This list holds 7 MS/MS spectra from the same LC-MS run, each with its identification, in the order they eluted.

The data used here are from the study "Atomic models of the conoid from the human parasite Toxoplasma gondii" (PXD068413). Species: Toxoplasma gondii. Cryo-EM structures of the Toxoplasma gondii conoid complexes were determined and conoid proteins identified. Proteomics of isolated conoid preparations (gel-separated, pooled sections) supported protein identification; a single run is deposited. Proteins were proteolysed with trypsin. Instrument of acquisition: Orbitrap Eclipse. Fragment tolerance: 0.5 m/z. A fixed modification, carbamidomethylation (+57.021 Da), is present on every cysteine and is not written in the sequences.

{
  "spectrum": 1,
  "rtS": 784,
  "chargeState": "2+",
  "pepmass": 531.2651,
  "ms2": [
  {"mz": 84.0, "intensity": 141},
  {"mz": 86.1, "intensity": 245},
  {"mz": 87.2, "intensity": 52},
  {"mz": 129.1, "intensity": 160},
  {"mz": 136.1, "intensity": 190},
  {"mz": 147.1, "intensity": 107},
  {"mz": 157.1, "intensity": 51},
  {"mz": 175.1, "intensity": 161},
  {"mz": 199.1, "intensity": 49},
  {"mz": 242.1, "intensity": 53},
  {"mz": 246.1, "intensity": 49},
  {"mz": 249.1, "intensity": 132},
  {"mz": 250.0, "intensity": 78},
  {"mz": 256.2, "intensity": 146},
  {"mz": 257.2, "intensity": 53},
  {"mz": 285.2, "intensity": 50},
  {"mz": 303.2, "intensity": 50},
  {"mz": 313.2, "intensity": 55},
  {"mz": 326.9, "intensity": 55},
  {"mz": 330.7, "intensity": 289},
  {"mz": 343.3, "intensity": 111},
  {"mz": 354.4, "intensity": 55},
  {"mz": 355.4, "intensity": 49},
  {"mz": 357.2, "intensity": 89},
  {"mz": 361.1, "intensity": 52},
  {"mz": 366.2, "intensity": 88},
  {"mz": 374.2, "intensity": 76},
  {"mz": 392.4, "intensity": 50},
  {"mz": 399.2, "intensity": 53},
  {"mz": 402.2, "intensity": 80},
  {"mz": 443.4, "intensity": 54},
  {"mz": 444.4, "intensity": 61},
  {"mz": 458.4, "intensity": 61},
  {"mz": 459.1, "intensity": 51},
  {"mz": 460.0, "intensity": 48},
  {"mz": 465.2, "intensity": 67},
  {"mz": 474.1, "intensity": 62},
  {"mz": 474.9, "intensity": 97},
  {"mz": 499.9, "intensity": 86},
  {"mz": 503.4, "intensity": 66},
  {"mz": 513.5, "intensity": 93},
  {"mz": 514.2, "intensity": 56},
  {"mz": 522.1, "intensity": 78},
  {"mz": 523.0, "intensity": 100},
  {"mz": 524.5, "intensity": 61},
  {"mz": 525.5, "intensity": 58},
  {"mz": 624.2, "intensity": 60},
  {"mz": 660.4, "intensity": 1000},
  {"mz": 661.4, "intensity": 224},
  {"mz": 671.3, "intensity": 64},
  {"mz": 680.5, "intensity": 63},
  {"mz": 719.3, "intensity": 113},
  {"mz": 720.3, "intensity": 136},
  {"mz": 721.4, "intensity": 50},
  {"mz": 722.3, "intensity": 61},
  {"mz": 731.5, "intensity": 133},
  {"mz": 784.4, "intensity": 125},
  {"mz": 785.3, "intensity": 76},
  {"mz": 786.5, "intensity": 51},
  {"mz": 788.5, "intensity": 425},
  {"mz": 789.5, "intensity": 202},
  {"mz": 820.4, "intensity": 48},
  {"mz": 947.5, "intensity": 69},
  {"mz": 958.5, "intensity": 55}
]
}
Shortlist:
#1 SSVGAPATESR: 99%
Matched peaks: 147.1 is a2, 175.1 is b2 or y1, 246.1 is a3, 256.2 is b3-H2O, 303.2 is a4, 313.2 is b4-H2O, 330.7 is y6^2, 366.2 is y7^2, 402.2 is b5, 660.4 is y6, 661.4 is y6+i, 671.3 is b8, 731.5 is y7, 788.5 is y8, 789.5 is y8+i

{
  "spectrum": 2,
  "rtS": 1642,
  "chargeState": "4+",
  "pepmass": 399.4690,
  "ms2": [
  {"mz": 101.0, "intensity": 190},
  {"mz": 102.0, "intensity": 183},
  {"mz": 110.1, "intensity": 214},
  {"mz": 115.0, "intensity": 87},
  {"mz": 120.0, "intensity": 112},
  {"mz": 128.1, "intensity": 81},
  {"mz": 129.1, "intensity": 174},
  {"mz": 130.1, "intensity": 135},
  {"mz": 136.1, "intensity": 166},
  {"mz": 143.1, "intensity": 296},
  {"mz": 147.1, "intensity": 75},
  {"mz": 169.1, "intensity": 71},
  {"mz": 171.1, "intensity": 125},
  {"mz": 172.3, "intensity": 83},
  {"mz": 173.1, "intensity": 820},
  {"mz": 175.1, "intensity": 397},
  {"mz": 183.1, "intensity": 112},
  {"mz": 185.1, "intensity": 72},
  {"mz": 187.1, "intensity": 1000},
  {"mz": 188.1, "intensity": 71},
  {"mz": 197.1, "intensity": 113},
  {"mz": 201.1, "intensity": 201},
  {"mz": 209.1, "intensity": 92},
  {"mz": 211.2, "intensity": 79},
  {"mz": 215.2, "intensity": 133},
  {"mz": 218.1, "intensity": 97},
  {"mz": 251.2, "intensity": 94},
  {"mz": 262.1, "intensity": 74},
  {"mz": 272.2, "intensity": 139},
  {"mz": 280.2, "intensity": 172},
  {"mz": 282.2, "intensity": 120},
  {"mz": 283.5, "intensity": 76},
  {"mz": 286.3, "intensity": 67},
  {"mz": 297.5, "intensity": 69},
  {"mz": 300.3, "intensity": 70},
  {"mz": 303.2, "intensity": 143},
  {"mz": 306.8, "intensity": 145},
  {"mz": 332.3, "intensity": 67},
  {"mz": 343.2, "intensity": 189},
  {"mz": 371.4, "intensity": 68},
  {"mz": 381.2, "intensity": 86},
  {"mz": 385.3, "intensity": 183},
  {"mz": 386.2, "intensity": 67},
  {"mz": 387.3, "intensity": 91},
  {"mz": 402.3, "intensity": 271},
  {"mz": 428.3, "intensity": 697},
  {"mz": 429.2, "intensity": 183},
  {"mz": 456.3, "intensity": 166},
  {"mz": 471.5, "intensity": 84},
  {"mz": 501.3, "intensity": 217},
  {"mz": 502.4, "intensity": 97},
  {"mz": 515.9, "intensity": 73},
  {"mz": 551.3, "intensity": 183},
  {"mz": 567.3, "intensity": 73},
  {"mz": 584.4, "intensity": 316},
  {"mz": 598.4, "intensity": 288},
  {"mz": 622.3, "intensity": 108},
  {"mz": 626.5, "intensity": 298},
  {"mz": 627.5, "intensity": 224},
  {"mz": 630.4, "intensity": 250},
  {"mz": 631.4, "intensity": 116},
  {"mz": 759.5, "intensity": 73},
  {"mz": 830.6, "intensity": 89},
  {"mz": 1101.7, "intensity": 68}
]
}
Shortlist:
#1 TLAAHAAEAEEVVKR: 99%
Matched peaks: 110.1 is immonium H, 175.1 is y1, 187.1 is a2, 197.1 is b2-H2O, 215.2 is b2, 303.2 is y2, 385.3 is y3-NH3, 386.2 is y3-NH3+i, 402.3 is y3, 501.3 is y4, 502.4 is y4+i, 515.9 is y9^2, 551.3 is y10^2, 630.4 is y5, 631.4 is y5+i, 759.5 is y6, 830.6 is y7, 1101.7 is y10

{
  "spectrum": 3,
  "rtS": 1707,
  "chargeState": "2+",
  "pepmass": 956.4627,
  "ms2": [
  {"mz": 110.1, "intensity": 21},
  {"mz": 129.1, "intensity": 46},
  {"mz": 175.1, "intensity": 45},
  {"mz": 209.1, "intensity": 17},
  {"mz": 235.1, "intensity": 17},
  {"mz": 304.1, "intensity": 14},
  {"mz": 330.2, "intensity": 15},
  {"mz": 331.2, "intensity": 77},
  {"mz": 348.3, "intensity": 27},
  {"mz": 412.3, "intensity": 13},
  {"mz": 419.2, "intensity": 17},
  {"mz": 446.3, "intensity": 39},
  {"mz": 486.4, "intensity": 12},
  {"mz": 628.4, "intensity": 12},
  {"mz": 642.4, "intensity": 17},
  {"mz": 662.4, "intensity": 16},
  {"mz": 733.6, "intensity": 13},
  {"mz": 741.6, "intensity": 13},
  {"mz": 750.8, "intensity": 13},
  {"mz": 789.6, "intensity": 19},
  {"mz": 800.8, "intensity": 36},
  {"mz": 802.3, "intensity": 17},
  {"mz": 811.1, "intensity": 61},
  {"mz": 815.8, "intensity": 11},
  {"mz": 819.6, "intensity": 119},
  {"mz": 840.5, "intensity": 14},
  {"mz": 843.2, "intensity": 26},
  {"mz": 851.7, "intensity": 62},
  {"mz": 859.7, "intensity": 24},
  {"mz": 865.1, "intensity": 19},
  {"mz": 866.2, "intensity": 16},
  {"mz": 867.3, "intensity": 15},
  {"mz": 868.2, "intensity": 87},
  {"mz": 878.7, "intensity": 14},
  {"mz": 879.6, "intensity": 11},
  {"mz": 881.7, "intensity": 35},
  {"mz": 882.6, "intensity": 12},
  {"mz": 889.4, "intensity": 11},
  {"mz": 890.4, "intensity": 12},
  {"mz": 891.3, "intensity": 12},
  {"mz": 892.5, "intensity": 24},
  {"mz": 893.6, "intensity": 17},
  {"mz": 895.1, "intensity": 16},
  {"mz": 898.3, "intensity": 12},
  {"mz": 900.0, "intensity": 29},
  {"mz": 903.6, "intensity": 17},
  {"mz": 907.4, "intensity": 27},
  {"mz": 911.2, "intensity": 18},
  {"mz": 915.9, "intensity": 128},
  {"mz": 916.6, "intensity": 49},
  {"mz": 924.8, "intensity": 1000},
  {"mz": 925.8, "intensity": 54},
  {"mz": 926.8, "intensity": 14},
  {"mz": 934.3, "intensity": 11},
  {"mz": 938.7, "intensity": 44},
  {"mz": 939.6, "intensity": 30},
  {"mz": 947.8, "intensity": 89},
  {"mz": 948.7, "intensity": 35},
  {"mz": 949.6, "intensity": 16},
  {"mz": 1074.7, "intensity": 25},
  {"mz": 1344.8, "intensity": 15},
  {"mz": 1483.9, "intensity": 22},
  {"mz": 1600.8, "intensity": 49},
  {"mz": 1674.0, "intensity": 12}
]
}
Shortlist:
#1 LPHANEACALEVM[+15.9949]RER: 90%
Matched peaks: 110.1 is immonium H, 175.1 is y1, 331.2 is b3-NH3, 348.3 is b3, 851.7 is y14^2, 900.0 is y15^2, 947.8 is p-H2O^2

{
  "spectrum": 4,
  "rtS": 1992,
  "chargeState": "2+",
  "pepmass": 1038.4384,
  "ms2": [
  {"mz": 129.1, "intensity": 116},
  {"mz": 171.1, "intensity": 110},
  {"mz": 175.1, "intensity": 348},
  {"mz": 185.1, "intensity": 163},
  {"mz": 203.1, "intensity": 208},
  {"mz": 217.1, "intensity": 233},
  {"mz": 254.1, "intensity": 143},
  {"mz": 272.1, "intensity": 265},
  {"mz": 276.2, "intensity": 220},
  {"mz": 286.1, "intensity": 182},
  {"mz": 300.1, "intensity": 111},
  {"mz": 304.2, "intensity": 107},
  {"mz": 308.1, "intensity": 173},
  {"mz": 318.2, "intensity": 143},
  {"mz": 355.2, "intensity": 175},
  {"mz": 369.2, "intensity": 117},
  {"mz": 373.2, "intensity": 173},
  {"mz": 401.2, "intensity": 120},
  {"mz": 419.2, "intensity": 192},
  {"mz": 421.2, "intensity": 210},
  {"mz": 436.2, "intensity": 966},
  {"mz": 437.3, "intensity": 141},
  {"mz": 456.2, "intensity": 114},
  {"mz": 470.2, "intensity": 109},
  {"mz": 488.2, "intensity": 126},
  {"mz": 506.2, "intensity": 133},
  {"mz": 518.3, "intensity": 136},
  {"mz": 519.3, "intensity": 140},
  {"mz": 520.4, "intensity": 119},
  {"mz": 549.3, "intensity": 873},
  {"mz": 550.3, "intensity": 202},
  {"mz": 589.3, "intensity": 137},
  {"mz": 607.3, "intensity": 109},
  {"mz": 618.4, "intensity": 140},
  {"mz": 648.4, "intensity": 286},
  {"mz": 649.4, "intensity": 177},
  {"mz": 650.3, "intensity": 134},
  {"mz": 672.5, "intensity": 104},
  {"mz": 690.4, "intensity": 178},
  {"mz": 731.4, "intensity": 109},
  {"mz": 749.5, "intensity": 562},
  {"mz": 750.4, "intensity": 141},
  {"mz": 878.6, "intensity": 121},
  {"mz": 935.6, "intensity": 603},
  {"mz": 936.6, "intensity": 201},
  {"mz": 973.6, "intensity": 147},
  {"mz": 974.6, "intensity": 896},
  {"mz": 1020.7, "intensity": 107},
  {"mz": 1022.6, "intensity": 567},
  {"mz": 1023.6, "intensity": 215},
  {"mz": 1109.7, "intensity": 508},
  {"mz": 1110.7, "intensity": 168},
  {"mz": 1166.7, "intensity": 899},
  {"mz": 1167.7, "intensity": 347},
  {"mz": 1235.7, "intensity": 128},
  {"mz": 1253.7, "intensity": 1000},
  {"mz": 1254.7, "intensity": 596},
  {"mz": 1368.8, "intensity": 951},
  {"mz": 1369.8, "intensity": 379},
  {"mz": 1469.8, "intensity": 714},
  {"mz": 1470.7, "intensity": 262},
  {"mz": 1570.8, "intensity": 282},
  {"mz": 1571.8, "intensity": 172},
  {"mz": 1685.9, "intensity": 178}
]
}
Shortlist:
#1 DSSTDTTDSGSSGETVICTR: 99%
Matched peaks: 175.1 is a2 or y1, 185.1 is b2-H2O, 203.1 is b2, 272.1 is b3-H2O, 276.2 is y2, 373.2 is b4-H2O, 419.2 is y3-NH3, 436.2 is y3, 437.3 is y3+i, 488.2 is b5-H2O, 506.2 is b5, 549.3 is y4, 550.3 is y4+i, 589.3 is b6-H2O, 607.3 is b6, 618.4 is y12-H2O^2, 648.4 is y5, 690.4 is b7-H2O, 731.4 is y6-H2O, 749.5 is y6, 750.4 is y6+i, 878.6 is y7, 935.6 is y8, 936.6 is y8+i, 1022.6 is y9, 1023.6 is y9+i, 1109.7 is y10, 1110.7 is y10+i, 1166.7 is y11, 1167.7 is y11+i, 1235.7 is y12-H2O, 1253.7 is y12, 1254.7 is y12+i, 1368.8 is y13, 1369.8 is y13+i, 1469.8 is y14, 1470.7 is y14+i, 1570.8 is y15, 1571.8 is y15+i, 1685.9 is y16

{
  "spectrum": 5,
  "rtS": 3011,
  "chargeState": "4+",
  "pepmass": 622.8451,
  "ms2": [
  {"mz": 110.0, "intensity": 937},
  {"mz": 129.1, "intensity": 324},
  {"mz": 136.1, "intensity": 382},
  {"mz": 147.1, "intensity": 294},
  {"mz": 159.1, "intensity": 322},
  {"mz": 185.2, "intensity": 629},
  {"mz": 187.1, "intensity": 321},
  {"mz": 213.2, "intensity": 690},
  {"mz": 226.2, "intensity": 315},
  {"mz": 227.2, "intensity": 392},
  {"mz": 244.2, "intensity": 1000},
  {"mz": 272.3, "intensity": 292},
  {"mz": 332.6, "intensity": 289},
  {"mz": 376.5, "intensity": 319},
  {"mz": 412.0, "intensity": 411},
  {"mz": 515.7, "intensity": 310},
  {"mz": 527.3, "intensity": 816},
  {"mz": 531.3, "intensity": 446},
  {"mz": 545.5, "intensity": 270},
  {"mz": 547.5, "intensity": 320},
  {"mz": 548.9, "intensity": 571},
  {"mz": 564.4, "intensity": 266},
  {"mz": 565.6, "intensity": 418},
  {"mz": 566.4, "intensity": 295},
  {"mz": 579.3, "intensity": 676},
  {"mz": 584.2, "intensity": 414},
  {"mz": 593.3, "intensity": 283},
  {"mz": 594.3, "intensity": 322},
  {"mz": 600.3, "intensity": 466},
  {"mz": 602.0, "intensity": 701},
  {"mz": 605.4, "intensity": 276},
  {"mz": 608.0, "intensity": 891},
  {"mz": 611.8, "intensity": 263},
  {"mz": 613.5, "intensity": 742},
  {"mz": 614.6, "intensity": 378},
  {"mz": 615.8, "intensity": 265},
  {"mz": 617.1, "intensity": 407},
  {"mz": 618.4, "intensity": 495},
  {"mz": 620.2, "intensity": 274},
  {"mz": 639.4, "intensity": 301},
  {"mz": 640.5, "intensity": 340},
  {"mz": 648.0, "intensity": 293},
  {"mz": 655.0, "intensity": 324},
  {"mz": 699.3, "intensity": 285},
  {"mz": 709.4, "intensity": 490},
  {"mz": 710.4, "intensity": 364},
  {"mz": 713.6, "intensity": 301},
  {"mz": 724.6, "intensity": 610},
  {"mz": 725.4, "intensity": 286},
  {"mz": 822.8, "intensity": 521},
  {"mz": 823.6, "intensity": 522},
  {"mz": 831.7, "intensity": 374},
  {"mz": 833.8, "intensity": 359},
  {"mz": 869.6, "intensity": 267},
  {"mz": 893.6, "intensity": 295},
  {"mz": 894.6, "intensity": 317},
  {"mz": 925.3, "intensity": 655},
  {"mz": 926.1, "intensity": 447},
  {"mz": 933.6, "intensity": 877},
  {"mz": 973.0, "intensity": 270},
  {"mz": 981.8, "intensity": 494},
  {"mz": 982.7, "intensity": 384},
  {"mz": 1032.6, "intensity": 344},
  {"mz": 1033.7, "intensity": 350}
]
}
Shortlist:
#1 RLEQHSAILHHPGSVWIPSVPK: 99%
Matched peaks: 110.0 is immonium H, 129.1 is a1 or y1-H2O, 147.1 is y1, 159.1 is immonium W, 226.2 is y2-H2O, 244.2 is y2, 527.3 is y5 or b4, 584.2 is y11^2, 593.3 is b10^2, 618.4 is p-H2O^4, 640.5 is y6, 655.0 is y18^3 or b17^3, 869.6 is y16^2, 925.3 is b16^2, 981.8 is y18^2 or b17^2

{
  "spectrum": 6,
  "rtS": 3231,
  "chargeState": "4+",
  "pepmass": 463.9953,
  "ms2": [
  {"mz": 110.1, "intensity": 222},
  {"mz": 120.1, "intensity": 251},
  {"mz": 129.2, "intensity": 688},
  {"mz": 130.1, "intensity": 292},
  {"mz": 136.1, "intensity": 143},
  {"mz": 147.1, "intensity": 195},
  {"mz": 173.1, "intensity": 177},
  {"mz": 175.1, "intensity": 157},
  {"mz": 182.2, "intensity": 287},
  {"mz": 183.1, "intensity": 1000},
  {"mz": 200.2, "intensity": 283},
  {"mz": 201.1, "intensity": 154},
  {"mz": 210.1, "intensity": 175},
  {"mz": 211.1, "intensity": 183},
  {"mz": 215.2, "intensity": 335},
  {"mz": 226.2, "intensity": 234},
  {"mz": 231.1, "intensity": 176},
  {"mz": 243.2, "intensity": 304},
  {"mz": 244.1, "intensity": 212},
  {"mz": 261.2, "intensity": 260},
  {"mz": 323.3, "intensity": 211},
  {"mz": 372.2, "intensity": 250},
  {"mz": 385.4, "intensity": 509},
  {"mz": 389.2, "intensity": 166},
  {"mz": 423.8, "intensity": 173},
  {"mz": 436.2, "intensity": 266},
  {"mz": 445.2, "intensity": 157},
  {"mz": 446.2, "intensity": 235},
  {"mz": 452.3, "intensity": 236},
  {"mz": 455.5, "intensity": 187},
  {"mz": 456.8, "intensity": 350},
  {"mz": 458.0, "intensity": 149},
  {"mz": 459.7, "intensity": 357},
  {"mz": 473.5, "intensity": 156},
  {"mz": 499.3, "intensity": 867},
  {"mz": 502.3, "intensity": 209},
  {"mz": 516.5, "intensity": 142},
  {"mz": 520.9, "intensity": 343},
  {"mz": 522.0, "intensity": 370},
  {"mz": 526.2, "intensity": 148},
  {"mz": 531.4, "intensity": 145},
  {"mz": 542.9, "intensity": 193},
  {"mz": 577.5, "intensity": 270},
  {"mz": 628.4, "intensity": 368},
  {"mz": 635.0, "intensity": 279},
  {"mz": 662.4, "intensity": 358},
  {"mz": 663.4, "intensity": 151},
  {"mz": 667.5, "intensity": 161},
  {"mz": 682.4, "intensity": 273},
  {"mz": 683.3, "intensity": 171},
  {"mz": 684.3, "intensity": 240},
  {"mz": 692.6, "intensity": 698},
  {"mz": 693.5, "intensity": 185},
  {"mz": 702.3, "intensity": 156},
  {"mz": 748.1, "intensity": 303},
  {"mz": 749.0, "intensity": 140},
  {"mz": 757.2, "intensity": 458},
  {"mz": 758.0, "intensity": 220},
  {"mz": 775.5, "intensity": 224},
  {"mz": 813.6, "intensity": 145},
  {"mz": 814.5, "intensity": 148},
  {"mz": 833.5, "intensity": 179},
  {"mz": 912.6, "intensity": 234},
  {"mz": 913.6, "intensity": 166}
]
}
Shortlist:
#1 QVLEDDLKHLCIQNK: 99%
Matched peaks: 110.1 is immonium H, 129.2 is y1-H2O, 147.1 is y1, 200.2 is a2, 210.1 is b2-H2O, 211.1 is b2-NH3, 243.2 is y2-H2O, 261.2 is y2, 323.3 is b3-H2O, 372.2 is y3-NH3, 385.4 is y9^3, 389.2 is y3, 423.8 is y10^3, 452.3 is b4-H2O, 456.8 is y7^2, 459.7 is p-H2O^4, 502.3 is y4, 520.9 is y8^2, 542.9 is y13^3, 577.5 is y9^2, 635.0 is y10^2, 662.4 is y5, 663.4 is y5+i, 667.5 is b11-H2O^2, 682.4 is b6-H2O, 692.6 is y11^2, 757.2 is y12^2, 775.5 is y6, 813.6 is y13^2 or b7, 912.6 is y7, 913.6 is y7+i

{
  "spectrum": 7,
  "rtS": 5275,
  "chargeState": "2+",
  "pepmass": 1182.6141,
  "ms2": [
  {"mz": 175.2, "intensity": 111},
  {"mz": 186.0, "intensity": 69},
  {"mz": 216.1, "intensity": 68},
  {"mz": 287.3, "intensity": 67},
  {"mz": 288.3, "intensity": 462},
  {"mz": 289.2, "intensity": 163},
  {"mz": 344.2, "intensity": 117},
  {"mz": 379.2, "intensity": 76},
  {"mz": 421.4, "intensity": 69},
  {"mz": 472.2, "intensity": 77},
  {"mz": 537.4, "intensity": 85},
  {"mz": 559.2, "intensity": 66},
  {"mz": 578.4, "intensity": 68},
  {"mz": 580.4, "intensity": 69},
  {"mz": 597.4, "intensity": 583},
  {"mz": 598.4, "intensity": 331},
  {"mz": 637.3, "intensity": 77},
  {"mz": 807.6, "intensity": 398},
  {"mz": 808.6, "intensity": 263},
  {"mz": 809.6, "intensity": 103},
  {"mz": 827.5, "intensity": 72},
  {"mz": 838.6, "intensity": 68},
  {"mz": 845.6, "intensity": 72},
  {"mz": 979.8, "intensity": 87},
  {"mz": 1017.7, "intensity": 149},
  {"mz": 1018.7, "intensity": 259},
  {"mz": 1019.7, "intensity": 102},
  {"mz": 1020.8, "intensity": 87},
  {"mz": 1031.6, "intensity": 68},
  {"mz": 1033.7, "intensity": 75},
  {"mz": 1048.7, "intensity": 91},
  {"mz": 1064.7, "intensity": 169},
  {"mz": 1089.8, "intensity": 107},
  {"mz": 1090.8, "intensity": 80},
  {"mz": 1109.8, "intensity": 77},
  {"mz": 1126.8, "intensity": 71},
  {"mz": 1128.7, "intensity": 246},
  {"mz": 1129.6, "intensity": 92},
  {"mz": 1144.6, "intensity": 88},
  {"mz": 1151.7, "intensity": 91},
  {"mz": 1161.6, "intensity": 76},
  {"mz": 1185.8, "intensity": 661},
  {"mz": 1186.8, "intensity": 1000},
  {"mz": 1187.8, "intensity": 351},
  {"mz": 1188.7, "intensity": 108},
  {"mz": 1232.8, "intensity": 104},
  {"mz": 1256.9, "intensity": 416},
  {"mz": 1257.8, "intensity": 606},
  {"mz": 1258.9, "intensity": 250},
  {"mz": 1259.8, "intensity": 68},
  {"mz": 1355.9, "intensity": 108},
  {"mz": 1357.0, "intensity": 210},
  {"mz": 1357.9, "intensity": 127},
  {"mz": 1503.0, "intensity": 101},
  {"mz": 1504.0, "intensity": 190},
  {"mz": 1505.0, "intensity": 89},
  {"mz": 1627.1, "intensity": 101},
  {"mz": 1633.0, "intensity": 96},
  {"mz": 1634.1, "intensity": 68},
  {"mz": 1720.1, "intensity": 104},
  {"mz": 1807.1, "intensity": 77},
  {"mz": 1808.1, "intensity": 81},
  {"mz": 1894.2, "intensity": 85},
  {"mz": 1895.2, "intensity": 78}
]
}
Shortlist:
#1 GASAGQSSSEFVAPAPLPLPPDLR: 99%
Matched peaks: 175.2 is y1, 216.1 is b3, 287.3 is b4, 288.3 is y2, 344.2 is b5, 472.2 is b6, 559.2 is b7, 580.4 is y5-NH3, 597.4 is y5, 807.6 is y7, 808.6 is y7+i, 845.6 is b10-NH3, 1017.7 is y9, 1109.8 is y22-H2O^2, 1161.6 is b13-H2O, 1185.8 is y11, 1256.9 is y12, 1355.9 is y13, 1503.0 is y14